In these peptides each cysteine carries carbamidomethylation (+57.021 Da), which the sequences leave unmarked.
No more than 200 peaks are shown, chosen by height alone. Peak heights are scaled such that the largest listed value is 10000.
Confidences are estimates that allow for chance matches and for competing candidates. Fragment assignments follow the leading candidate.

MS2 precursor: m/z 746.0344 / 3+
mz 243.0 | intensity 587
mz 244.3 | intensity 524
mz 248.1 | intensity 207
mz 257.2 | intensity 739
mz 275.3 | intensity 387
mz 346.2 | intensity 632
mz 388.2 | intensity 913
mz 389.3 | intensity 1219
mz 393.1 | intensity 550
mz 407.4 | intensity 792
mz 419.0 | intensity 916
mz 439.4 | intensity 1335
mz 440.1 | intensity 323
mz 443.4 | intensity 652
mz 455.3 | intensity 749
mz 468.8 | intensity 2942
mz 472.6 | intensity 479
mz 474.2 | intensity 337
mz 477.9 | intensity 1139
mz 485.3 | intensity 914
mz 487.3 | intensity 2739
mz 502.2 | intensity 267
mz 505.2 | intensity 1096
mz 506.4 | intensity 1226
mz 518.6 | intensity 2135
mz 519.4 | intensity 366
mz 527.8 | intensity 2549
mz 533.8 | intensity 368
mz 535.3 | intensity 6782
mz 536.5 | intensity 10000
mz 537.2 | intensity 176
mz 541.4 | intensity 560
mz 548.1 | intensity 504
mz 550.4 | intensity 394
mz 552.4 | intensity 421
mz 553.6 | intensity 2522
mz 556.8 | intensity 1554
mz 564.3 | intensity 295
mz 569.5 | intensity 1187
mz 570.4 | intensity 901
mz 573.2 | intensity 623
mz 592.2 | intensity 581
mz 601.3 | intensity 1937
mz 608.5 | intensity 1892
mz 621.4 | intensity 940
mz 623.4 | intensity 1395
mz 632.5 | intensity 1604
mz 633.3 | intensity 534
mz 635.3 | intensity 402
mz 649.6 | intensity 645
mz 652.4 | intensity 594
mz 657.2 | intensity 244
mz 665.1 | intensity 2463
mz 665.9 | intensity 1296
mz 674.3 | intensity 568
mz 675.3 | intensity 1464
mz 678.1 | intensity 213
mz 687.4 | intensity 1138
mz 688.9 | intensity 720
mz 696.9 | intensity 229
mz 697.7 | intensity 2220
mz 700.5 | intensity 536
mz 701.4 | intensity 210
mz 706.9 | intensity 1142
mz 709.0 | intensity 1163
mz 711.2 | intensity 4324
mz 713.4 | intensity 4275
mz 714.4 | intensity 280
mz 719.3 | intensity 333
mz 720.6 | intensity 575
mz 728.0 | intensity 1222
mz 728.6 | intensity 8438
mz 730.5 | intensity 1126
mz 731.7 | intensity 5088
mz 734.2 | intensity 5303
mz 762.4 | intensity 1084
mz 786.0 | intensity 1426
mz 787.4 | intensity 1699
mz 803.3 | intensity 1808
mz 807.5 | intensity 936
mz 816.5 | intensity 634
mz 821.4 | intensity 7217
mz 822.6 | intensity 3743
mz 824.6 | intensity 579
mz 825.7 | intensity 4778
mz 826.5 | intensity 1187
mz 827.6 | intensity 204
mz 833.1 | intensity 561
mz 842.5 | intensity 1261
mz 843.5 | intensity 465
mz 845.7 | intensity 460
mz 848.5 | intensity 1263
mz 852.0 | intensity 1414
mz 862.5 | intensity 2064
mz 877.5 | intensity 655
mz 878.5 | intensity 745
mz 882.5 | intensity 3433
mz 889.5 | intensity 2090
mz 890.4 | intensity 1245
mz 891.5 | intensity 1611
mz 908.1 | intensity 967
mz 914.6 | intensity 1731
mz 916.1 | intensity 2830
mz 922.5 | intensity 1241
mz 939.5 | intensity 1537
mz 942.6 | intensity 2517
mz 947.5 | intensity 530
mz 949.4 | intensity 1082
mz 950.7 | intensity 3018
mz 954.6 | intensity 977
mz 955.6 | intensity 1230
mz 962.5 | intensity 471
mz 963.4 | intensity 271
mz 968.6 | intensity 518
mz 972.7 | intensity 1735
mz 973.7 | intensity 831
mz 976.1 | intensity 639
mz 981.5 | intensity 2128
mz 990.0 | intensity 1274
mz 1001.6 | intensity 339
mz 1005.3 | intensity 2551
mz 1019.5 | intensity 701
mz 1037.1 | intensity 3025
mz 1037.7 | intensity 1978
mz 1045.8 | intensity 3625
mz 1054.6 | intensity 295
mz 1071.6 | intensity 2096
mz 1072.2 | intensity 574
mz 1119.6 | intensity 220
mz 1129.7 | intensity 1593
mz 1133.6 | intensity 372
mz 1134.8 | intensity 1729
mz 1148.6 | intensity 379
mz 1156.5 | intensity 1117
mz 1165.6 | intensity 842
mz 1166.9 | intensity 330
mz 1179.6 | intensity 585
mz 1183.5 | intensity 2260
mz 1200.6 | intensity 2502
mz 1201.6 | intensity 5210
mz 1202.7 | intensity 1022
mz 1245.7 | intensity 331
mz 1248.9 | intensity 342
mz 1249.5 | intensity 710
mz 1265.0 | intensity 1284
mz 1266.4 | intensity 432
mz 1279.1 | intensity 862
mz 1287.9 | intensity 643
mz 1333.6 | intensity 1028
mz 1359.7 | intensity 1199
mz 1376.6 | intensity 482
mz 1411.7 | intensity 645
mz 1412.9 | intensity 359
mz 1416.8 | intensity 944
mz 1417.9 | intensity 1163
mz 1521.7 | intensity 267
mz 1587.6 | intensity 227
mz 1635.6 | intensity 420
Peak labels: y(2)-H2O at 257.2, y(2) at 275.3, y(4) at 535.3, b(9)^2 at 536.5, b(5)-NH3 at 552.4, b(5) at 569.5, b(13)-H2O^2 at 728.0, y(7)-H2O at 803.3, b(7)-H2O at 807.5, y(7) at 821.4, y(7)+i at 822.6, b(15)-H2O^2 at 842.5, y(16)^2 at 947.5, y(8) at 949.4, b(8)-H2O at 954.6, b(8)-NH3 at 955.6, b(8) or b(17)-H2O^2 at 972.7, b(17)^2 at 981.5, y(17)^2 at 1005.3, b(18)^2 at 1045.8, b(9) at 1071.6, y(10) at 1165.6, b(10) at 1200.6, b(11) at 1287.9, y(12) at 1411.7, y(12)+i at 1412.9
Best hit: QVDLLQQFVESQGDNPYQK, 99%
Molecular formula: C98H150N26O34 | Matched intensity: 26% | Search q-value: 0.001 | Species: Acanthamoeba castellanii | Observed mass: 2235.081 Da

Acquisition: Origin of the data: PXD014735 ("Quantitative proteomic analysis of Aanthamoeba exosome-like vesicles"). Source organism: Acanthamoeba castellanii. Conditions of this sample: strain: ATCC 30010; material: extracellular vesicles from culture supernatant; medium: PYG medium (proteose peptone yeast extract glucose); extract: exosome-like vesicle protein, trypsin digest, desalted. Enzymatic digestion was performed using trypsin. Acquisition: CID on LTQ Orbitrap. Fragment tolerance: 0.5 m/z.